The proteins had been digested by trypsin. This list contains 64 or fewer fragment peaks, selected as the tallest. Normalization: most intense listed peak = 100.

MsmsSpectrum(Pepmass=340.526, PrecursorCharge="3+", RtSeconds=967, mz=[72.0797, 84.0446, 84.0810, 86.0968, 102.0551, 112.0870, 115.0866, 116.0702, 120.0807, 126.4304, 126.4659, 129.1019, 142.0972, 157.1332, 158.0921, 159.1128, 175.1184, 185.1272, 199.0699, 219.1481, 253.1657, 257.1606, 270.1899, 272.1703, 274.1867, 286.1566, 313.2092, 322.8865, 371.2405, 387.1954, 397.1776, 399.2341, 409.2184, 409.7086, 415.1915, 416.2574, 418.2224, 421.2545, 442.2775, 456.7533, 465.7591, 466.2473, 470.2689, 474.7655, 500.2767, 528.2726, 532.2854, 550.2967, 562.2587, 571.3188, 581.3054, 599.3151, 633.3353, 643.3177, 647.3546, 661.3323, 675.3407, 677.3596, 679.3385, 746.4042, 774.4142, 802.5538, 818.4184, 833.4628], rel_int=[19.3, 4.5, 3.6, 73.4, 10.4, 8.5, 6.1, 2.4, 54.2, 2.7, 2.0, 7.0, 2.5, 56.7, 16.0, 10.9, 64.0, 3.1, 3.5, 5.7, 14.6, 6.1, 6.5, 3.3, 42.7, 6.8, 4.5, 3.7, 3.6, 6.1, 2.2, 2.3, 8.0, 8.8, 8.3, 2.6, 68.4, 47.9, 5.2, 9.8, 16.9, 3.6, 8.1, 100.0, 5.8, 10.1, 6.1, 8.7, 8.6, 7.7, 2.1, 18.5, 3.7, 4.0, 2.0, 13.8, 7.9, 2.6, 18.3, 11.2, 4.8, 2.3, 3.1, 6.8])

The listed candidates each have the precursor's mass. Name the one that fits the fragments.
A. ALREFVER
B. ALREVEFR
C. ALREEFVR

Candidate C: ALREEFVR. For the b and y ions, the match counts are 7 for A, 7 for B and 10 for C.

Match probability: 0.99
Annotated peaks: 175.1184 = y1 | 274.1867 = y2 | 421.2545 = y3 | 550.2967 = y4 | 679.3385 = y5 | 418.2224 = y6++ | 474.7655 = y7++ | 185.1272 = b2 | 470.2689 = b4 | 599.3151 = b5 | 158.0921 = y1-NH3 | 257.1606 = y2-NH3 | 532.2854 = y4-H2O | 661.3323 = y5-H2O | 818.4184 = y6-NH3 | 409.2184 = y6-H2O++ | 409.7086 = y6-NH3++ | 465.7591 = y7-H2O++ | 466.2473 = y7-NH3++ | 581.3054 = b5-H2O | 157.1332 = a2 | 442.2775 = a4 | 571.3188 = a5 | 270.1899 = internal-LR | 399.2341 = internal-LRE | 415.1915 = internal-REE | 528.2726 = internal-LREE | 562.2587 = internal-REEF | 72.0797 = imm V | 84.0446 = imm E-H2O | 86.0968 = imm L/I | 102.0551 = imm E | 112.0870 = imm R-NH3 | 120.0807 = imm F